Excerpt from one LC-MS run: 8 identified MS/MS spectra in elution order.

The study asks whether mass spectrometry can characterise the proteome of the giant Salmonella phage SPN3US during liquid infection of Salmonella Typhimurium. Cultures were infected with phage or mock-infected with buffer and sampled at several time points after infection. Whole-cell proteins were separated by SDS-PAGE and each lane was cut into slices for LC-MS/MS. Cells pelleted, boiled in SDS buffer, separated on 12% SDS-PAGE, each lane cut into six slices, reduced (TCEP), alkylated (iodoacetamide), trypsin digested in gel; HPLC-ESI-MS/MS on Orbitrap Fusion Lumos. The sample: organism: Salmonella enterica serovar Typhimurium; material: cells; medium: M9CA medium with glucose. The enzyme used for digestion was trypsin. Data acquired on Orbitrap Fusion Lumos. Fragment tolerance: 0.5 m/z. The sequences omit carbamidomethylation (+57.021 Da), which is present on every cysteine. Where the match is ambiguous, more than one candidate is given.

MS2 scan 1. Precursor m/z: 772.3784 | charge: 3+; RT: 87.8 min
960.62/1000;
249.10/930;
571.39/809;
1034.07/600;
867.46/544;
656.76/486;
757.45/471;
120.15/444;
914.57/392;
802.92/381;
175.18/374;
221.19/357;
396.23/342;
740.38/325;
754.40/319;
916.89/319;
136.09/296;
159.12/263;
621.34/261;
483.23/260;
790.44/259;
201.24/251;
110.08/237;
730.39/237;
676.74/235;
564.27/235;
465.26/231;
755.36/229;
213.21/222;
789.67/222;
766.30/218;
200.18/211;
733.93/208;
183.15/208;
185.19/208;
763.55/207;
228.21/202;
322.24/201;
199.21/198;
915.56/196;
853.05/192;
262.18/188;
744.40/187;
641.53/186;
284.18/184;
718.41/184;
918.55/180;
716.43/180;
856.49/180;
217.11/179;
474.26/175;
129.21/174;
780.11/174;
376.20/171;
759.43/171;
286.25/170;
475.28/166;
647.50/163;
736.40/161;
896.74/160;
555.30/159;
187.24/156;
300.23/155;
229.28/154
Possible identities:
1) [Gln->pyro-Glu]-QHFSVESGRDDAFVWPSIVR: 0.99
Precursor mass error: +0.1 ppm
Bond coverage: 13 of 19
Fragment annotation:
960.62/1000 = y17++;
249.10/930 = b2+;
571.39/809 = y5+;
1034.07/600 = y18++;
867.46/544 = y15++;
656.76/486 = b12++;
757.45/471 = y6+;
120.15/444 = imm(F);
914.57/392 = ?;
802.92/381 = y14++;
175.18/374 = y1+;
221.19/357 = a2+;
396.23/342 = b3+;
740.38/325 = ?;
754.40/319 = ?;
916.89/319 = y16++;
136.09/296 = ?;
159.12/263 = imm(W);
621.34/261 = b11++;
483.23/260 = b4+;
790.44/259 = ?;
201.24/251 = ?;
110.08/237 = imm(H);
730.39/237 = b13++;
676.74/235 = ?;
564.27/235 = ?;
465.26/231 = b4-H2O+;
755.36/229 = ?;
213.21/222 = ?;
789.67/222 = ?;
766.30/218 = ?;
200.18/211 = ?;
733.93/208 = ?;
183.15/208 = ?;
185.19/208 = ?;
763.55/207 = ?;
228.21/202 = ?;
322.24/201 = ?;
199.21/198 = ?;
915.56/196 = ?;
853.05/192 = ?;
262.18/188 = ?;
744.40/187 = ?;
641.53/186 = ?;
284.18/184 = ?;
718.41/184 = ?;
918.55/180 = ?;
716.43/180 = ?;
856.49/180 = y7+;
217.11/179 = ?;
474.26/175 = y4+;
129.21/174 = ?;
780.11/174 = b14++;
376.20/171 = ?;
759.43/171 = y13++;
286.25/170 = y5++;
475.28/166 = ?;
647.50/163 = ?;
736.40/161 = ?;
896.74/160 = ?;
555.30/159 = ?;
187.24/156 = ?;
300.23/155 = ?;
229.28/154 = ?

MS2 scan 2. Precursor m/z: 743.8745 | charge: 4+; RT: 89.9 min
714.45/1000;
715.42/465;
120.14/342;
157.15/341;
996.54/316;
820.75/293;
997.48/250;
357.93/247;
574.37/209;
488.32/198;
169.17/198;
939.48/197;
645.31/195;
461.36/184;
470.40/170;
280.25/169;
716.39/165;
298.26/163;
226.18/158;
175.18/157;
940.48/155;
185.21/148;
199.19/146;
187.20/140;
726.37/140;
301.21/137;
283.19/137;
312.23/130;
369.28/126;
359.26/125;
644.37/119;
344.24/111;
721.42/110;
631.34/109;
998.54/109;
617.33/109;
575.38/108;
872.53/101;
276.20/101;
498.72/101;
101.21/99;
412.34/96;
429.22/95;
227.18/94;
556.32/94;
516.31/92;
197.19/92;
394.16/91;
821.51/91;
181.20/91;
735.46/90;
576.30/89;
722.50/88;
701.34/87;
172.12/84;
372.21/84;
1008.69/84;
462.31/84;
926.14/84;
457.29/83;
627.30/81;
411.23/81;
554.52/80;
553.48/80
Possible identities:
1) AIPTVYLFQNGQPVDGFEGPQPEEAIR: 0.90
Precursor mass error: -0.9 ppm
Bond coverage: 9 of 26
Fragment annotation:
714.45/1000 = y6+;
715.42/465 = ?;
120.14/342 = imm(F);
157.15/341 = a2+ or y1-H2O+;
996.54/316 = y9+;
820.75/293 = ?;
997.48/250 = y9+ iso1;
357.93/247 = y6++;
574.37/209 = ?;
488.32/198 = y4+;
169.17/198 = ?;
939.48/197 = y8+;
645.31/195 = b6+;
461.36/184 = ?;
470.40/170 = y8++ or y4-H2O+;
280.25/169 = ?;
716.39/165 = ?;
298.26/163 = ?;
226.18/158 = ?;
175.18/157 = y1+;
940.48/155 = ?;
185.21/148 = b2+;
199.19/146 = ?;
187.20/140 = ?;
726.37/140 = ?;
301.21/137 = ?;
283.19/137 = ?;
312.23/130 = ?;
369.28/126 = ?;
359.26/125 = y3+;
644.37/119 = ?;
344.24/111 = ?;
721.42/110 = ?;
631.34/109 = ?;
998.54/109 = ?;
617.33/109 = y5+;
575.38/108 = ?;
872.53/101 = ?;
276.20/101 = ?;
498.72/101 = ?;
101.21/99 = ?;
412.34/96 = ?;
429.22/95 = ?;
227.18/94 = ?;
556.32/94 = ?;
516.31/92 = ?;
197.19/92 = ?;
394.16/91 = ?;
821.51/91 = ?;
181.20/91 = ?;
735.46/90 = ?;
576.30/89 = ?;
722.50/88 = ?;
701.34/87 = ?;
172.12/84 = ?;
372.21/84 = ?;
1008.69/84 = b19-H2O++;
462.31/84 = ?;
926.14/84 = ?;
457.29/83 = ?;
627.30/81 = ?;
411.23/81 = ?;
554.52/80 = ?;
553.48/80 = ?

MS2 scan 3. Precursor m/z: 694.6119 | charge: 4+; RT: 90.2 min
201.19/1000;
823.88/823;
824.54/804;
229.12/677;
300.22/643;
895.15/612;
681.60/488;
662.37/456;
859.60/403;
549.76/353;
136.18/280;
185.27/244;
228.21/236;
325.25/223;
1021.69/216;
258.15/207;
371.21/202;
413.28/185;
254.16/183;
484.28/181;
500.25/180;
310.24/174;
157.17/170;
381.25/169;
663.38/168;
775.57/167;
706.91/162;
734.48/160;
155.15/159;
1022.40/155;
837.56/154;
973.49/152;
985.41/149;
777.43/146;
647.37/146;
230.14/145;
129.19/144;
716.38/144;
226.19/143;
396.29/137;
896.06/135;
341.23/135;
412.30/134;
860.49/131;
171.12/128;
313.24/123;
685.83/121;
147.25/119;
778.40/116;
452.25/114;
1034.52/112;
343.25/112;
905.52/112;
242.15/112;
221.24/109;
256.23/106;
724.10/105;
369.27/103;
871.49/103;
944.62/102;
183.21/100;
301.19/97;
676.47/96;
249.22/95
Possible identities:
1) DLALAYSPGVAAPCLEIEKDPLAAYK: 0.99
Precursor mass error: -0.6 ppm
Bond coverage: 20 of 25
Fragment annotation:
201.19/1000 = a2+;
823.88/823 = y14++;
824.54/804 = ?;
229.12/677 = b2+;
300.22/643 = b3+;
895.15/612 = y16++;
681.60/488 = y19+++;
662.37/456 = y6+;
859.60/403 = y15++;
549.76/353 = y14+++;
136.18/280 = imm(Y);
185.27/244 = ?;
228.21/236 = ?;
325.25/223 = ?;
1021.69/216 = y19++;
258.15/207 = ?;
371.21/202 = ?;
413.28/185 = b4+;
254.16/183 = ?;
484.28/181 = b5+;
500.25/180 = ?;
310.24/174 = y2+;
157.17/170 = ?;
381.25/169 = y3+;
663.38/168 = y6+ iso1;
775.57/167 = y13++;
706.91/162 = ?;
734.48/160 = b7+;
155.15/159 = ?;
1022.40/155 = ?;
837.56/154 = ?;
973.49/152 = y18++;
985.41/149 = ?;
777.43/146 = y7+;
647.37/146 = b6+;
230.14/145 = ?;
129.19/144 = ?;
716.38/144 = b7-H2O+;
226.19/143 = ?;
396.29/137 = ?;
896.06/135 = ?;
341.23/135 = ?;
412.30/134 = ?;
860.49/131 = ?;
171.12/128 = ?;
313.24/123 = ?;
685.83/121 = ?;
147.25/119 = y1+;
778.40/116 = ?;
452.25/114 = y4+;
1034.52/112 = y9+;
343.25/112 = ?;
905.52/112 = y8+;
242.15/112 = ?;
221.24/109 = ?;
256.23/106 = ?;
724.10/105 = ?;
369.27/103 = ?;
871.49/103 = ?;
944.62/102 = y17++;
183.21/100 = ?;
301.19/97 = ?;
676.47/96 = ?;
249.22/95 = ?

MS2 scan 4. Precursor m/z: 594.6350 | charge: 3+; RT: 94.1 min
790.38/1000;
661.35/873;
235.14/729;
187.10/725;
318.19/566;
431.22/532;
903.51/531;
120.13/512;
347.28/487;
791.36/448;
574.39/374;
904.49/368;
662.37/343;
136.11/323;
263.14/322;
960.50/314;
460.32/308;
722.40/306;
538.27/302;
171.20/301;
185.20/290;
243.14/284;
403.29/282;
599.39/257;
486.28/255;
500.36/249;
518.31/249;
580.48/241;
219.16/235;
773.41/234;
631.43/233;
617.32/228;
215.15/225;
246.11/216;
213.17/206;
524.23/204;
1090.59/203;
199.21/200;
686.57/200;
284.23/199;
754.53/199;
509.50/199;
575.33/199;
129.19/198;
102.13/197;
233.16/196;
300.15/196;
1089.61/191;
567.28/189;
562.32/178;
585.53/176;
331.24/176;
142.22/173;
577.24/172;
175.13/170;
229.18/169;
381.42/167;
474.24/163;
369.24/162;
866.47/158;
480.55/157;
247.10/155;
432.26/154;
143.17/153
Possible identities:
1) MMPGYLSVLESNLTAR: 0.99
Precursor mass error: -1.1 ppm
Bond coverage: 10 of 15
Fragment annotation:
790.38/1000 = y7+;
661.35/873 = y6+;
235.14/729 = a2+;
187.10/725 = ?;
318.19/566 = ?;
431.22/532 = b8-H2O++;
903.51/531 = y8+;
120.13/512 = ?;
347.28/487 = y3+;
791.36/448 = y7+ iso1;
574.39/374 = y5+;
904.49/368 = y8+ iso1;
662.37/343 = y6+ iso1;
136.11/323 = imm(Y);
263.14/322 = b2+;
960.50/314 = ?;
460.32/308 = y4+;
722.40/306 = ?;
538.27/302 = ?;
171.20/301 = ?;
185.20/290 = ?;
243.14/284 = ?;
403.29/282 = ?;
599.39/257 = ?;
486.28/255 = ?;
500.36/249 = ?;
518.31/249 = ?;
580.48/241 = ?;
219.16/235 = ?;
773.41/234 = y7-NH3+;
631.43/233 = ?;
617.32/228 = ?;
215.15/225 = ?;
246.11/216 = y2+;
213.17/206 = ?;
524.23/204 = ?;
1090.59/203 = ?;
199.21/200 = ?;
686.57/200 = ?;
284.23/199 = ?;
754.53/199 = ?;
509.50/199 = ?;
575.33/199 = ?;
129.19/198 = ?;
102.13/197 = ?;
233.16/196 = ?;
300.15/196 = ?;
1089.61/191 = y10+;
567.28/189 = ?;
562.32/178 = b5-H2O+;
585.53/176 = ?;
331.24/176 = y6++;
142.22/173 = ?;
577.24/172 = ?;
175.13/170 = y1+;
229.18/169 = y2-NH3+;
381.42/167 = ?;
474.24/163 = ?;
369.24/162 = ?;
866.47/158 = ?;
480.55/157 = ?;
247.10/155 = ?;
432.26/154 = ?;
143.17/153 = ?

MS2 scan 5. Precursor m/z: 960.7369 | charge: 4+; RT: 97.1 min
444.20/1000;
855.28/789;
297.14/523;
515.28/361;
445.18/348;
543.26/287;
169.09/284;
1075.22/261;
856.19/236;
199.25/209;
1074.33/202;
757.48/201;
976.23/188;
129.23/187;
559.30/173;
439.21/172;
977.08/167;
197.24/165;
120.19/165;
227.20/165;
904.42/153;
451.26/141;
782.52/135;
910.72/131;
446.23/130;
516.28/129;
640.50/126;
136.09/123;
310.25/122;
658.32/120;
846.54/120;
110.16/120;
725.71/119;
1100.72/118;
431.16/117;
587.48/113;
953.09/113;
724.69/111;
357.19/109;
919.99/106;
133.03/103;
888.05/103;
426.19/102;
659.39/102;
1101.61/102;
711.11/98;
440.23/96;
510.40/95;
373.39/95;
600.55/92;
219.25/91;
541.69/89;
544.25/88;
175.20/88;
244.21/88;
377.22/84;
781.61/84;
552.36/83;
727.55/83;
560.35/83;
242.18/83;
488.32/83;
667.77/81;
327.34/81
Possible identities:
1) [Gln->pyro-Glu]-QGQM[Oxidation]VPAFDKVVFSCPVLEPTGPLHTQFGYHIIK: 0.90
Precursor mass error: -0.8 ppm
Bond coverage: 11 of 33
Fragment annotation:
444.20/1000 = b4+;
855.28/789 = y15++;
297.14/523 = b3+;
515.28/361 = a5+;
445.18/348 = b4+ iso1;
543.26/287 = b5+;
169.09/284 = b2+;
1075.22/261 = ?;
856.19/236 = ?;
199.25/209 = ?;
1074.33/202 = y19++;
757.48/201 = ?;
976.23/188 = y17++;
129.23/187 = ?;
559.30/173 = ?;
439.21/172 = ?;
977.08/167 = ?;
197.24/165 = ?;
120.19/165 = imm(F);
227.20/165 = ?;
904.42/153 = ?;
451.26/141 = ?;
782.52/135 = ?;
910.72/131 = ?;
446.23/130 = ?;
516.28/129 = ?;
640.50/126 = b6+;
136.09/123 = imm(Y);
310.25/122 = ?;
658.32/120 = ?;
846.54/120 = ?;
110.16/120 = imm(H);
725.71/119 = ?;
1100.72/118 = ?;
431.16/117 = ?;
587.48/113 = ?;
953.09/113 = ?;
724.69/111 = ?;
357.19/109 = ?;
919.99/106 = ?;
133.03/103 = ?;
888.05/103 = ?;
426.19/102 = b4-H2O+;
659.39/102 = ?;
1101.61/102 = ?;
711.11/98 = ?;
440.23/96 = ?;
510.40/95 = y4+;
373.39/95 = y3+;
600.55/92 = ?;
219.25/91 = ?;
541.69/89 = ?;
544.25/88 = b5+ iso1;
175.20/88 = ?;
244.21/88 = ?;
377.22/84 = ?;
781.61/84 = ?;
552.36/83 = ?;
727.55/83 = y12++;
560.35/83 = ?;
242.18/83 = y2-H2O+;
488.32/83 = ?;
667.77/81 = ?;
327.34/81 = ?

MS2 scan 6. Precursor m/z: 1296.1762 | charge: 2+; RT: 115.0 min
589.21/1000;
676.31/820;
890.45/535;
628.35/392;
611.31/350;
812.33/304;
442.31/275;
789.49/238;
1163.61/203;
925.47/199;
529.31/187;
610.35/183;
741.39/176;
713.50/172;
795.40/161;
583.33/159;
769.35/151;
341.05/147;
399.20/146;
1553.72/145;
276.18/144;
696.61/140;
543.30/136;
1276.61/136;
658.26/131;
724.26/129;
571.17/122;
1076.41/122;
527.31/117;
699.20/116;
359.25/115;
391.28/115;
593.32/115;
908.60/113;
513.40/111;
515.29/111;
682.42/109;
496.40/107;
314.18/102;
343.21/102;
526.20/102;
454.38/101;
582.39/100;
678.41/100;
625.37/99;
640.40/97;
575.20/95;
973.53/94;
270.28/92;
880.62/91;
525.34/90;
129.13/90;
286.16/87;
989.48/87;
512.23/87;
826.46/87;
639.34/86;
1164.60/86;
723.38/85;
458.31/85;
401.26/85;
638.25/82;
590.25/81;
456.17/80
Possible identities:
1) LGVENDIALLNYLSSVTLSPTDKE: 0.99
Precursor mass error: +0.0 ppm
Bond coverage: 18 of 23
Fragment annotation:
589.21/1000 = y5+;
676.31/820 = y6+;
890.45/535 = y8+;
628.35/392 = b6+;
611.31/350 = b6-NH3+;
812.33/304 = b8+;
442.31/275 = ?;
789.49/238 = y7+;
1163.61/203 = y11+;
925.47/199 = b9+;
529.31/187 = ?;
610.35/183 = b6-H2O+;
741.39/176 = b7+;
713.50/172 = ?;
795.40/161 = b8-NH3+;
583.33/159 = ?;
769.35/151 = ?;
341.05/147 = ?;
399.20/146 = b4+;
1553.72/145 = y14+;
276.18/144 = y2+;
696.61/140 = ?;
543.30/136 = ?;
1276.61/136 = y12+;
658.26/131 = y6-H2O+;
724.26/129 = b7-NH3+;
571.17/122 = ?;
1076.41/122 = y10+;
527.31/117 = ?;
699.20/116 = ?;
359.25/115 = ?;
391.28/115 = y3+;
593.32/115 = ?;
908.60/113 = b9-NH3+;
513.40/111 = b5+;
515.29/111 = ?;
682.42/109 = ?;
496.40/107 = ?;
314.18/102 = ?;
343.21/102 = ?;
526.20/102 = ?;
454.38/101 = ?;
582.39/100 = ?;
678.41/100 = ?;
625.37/99 = ?;
640.40/97 = ?;
575.20/95 = ?;
973.53/94 = ?;
270.28/92 = b3+;
880.62/91 = ?;
525.34/90 = ?;
129.13/90 = ?;
286.16/87 = ?;
989.48/87 = y9+;
512.23/87 = ?;
826.46/87 = ?;
639.34/86 = ?;
1164.60/86 = y11+ iso1;
723.38/85 = b7-H2O+;
458.31/85 = ?;
401.26/85 = ?;
638.25/82 = ?;
590.25/81 = y5+ iso1;
456.17/80 = ?

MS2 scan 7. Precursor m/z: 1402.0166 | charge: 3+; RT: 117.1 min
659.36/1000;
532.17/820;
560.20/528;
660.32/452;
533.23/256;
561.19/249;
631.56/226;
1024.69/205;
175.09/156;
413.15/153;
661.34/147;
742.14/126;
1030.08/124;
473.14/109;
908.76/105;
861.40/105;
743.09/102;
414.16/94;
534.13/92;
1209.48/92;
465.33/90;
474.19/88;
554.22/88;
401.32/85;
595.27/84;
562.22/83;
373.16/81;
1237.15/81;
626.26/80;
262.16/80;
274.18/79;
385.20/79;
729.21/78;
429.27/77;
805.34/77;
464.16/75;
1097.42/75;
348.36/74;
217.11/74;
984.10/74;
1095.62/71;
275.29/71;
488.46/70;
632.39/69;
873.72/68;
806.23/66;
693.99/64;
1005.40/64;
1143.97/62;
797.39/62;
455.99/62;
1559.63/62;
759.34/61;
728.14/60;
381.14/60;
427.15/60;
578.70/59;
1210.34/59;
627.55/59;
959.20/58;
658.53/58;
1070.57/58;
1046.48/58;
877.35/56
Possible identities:
1) [Gln->pyro-Glu]-QFGPFVSDYAILYGYSQQVNQAM[Oxidation]DSGLRPVVDSVNAIR: 0.90
Precursor mass error: -2.2 ppm
Bond coverage: 9 of 37
Fragment annotation:
659.36/1000 = y6+;
532.17/820 = a5+;
560.20/528 = b5+;
660.32/452 = y6+ iso1;
533.23/256 = ?;
561.19/249 = b5+ iso1;
631.56/226 = ?;
1024.69/205 = b18++;
175.09/156 = y1+;
413.15/153 = b4+;
661.34/147 = ?;
742.14/126 = y14++;
1030.08/124 = ?;
473.14/109 = y4+;
908.76/105 = y17++;
861.40/105 = b8+;
743.09/102 = ?;
414.16/94 = ?;
534.13/92 = ?;
1209.48/92 = ?;
465.33/90 = ?;
474.19/88 = ?;
554.22/88 = ?;
401.32/85 = ?;
595.27/84 = ?;
562.22/83 = ?;
373.16/81 = ?;
1237.15/81 = ?;
626.26/80 = ?;
262.16/80 = ?;
274.18/79 = ?;
385.20/79 = a4+;
729.21/78 = b7-NH3+;
429.27/77 = ?;
805.34/77 = ?;
464.16/75 = ?;
1097.42/75 = ?;
348.36/74 = ?;
217.11/74 = ?;
984.10/74 = ?;
1095.62/71 = ?;
275.29/71 = ?;
488.46/70 = ?;
632.39/69 = ?;
873.72/68 = ?;
806.23/66 = ?;
693.99/64 = ?;
1005.40/64 = ?;
1143.97/62 = ?;
797.39/62 = ?;
455.99/62 = ?;
1559.63/62 = ?;
759.34/61 = ?;
728.14/60 = ?;
381.14/60 = ?;
427.15/60 = ?;
578.70/59 = ?;
1210.34/59 = ?;
627.55/59 = ?;
959.20/58 = ?;
658.53/58 = ?;
1070.57/58 = ?;
1046.48/58 = ?;
877.35/56 = ?

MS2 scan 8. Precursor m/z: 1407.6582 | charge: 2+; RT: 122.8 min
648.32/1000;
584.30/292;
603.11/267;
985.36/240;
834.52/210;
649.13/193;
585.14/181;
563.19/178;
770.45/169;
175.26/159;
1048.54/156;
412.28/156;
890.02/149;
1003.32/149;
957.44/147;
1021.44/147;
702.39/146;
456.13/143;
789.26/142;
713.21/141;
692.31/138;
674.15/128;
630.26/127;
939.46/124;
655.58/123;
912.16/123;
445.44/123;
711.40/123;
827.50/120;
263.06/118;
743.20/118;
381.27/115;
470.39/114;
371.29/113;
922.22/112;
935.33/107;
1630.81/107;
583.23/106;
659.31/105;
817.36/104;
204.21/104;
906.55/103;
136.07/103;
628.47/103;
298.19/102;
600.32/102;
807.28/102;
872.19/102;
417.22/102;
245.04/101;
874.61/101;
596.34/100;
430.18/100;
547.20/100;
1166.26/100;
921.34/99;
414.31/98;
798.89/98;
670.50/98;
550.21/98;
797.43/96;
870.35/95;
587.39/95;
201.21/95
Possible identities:
1) EDGGDM[Oxidation]ADTLYPVLSWLTWPM[Oxidation]SIGK: 0.90
Precursor mass error: +3.2 ppm
Bond coverage: 9 of 24
Fragment annotation:
648.32/1000 = y6+;
584.30/292 = ?;
603.11/267 = ?;
985.36/240 = ?;
834.52/210 = y7+;
649.13/193 = y6+ iso1;
585.14/181 = ?;
563.19/178 = ?;
770.45/169 = ?;
175.26/159 = ?;
1048.54/156 = y9+;
412.28/156 = ?;
890.02/149 = ?;
1003.32/149 = ?;
957.44/147 = ?;
1021.44/147 = b10+;
702.39/146 = ?;
456.13/143 = b5-H2O+;
789.26/142 = b8-H2O+;
713.21/141 = ?;
692.31/138 = b7+;
674.15/128 = ?;
630.26/127 = ?;
939.46/124 = ?;
655.58/123 = ?;
912.16/123 = ?;
445.44/123 = ?;
711.40/123 = ?;
827.50/120 = ?;
263.06/118 = ?;
743.20/118 = ?;
381.27/115 = ?;
470.39/114 = ?;
371.29/113 = ?;
922.22/112 = ?;
935.33/107 = ?;
1630.81/107 = y14+;
583.23/106 = ?;
659.31/105 = ?;
817.36/104 = ?;
204.21/104 = y2+;
906.55/103 = ?;
136.07/103 = imm(Y);
628.47/103 = ?;
298.19/102 = ?;
600.32/102 = ?;
807.28/102 = b8+;
872.19/102 = ?;
417.22/102 = ?;
245.04/101 = b2+;
874.61/101 = ?;
596.34/100 = ?;
430.18/100 = ?;
547.20/100 = ?;
1166.26/100 = ?;
921.34/99 = ?;
414.31/98 = ?;
798.89/98 = ?;
670.50/98 = ?;
550.21/98 = ?;
797.43/96 = ?;
870.35/95 = ?;
587.39/95 = ?;
201.21/95 = ?